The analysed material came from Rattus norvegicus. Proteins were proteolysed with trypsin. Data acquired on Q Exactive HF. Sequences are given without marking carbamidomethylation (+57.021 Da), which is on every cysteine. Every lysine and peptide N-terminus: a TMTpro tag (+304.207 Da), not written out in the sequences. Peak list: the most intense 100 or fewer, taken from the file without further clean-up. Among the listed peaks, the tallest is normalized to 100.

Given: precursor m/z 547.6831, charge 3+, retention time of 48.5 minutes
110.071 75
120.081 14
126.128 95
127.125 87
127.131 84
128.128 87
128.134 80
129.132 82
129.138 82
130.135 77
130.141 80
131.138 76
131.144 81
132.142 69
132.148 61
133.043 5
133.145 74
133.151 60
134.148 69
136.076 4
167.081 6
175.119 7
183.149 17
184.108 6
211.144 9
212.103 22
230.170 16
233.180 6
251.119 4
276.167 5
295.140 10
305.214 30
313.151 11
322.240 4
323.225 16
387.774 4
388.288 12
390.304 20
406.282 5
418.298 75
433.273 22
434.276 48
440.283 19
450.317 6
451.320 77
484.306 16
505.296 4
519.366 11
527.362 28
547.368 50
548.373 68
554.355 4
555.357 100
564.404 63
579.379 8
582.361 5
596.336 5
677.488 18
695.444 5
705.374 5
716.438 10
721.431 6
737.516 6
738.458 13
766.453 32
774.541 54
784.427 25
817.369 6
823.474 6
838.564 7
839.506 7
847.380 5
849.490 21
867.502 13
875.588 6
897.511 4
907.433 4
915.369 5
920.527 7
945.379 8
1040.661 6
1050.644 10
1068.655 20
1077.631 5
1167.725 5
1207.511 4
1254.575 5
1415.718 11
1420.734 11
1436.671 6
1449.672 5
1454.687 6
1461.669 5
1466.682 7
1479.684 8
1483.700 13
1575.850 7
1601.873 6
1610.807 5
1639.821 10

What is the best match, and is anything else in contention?
  IHPNTPIIK 0.99

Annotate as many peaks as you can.
110.071: imm H
126.128: reporter
127.125: reporter
127.131: reporter
128.128: reporter
128.134: reporter
129.132: reporter
129.138: reporter
130.135: reporter
130.141: reporter
131.138: reporter
131.144: reporter
132.142: reporter
132.148: reporter
133.145: reporter
133.151: reporter
134.148: reporter
183.149: int PI-CO
184.108: int PN-CO
211.144: int PI
212.103: int PN
295.140: int PNT-H2O
305.214: cleaved tag
313.151: int PNT
387.774: y4++
390.304: a1
418.298: b1
451.320: y1
527.362: a2
555.357: b2
564.404: y2
677.488: y3
738.458: a4
766.453: b4
774.541: y4
839.506: a5
849.490: b5-H2O
867.502: b5
875.588: y5
1077.631: b7

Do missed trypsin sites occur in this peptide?
Count: 0.

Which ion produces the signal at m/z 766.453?
Ion: b4. m/z: 766.453. Corresponds to the first 4 residues (IHPN), charge 1+.

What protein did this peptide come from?
Protein kinase AMP-activated non-catalytic subunit gamma 2 (Prkag2, A0A140UHX4), residues 437 to 445.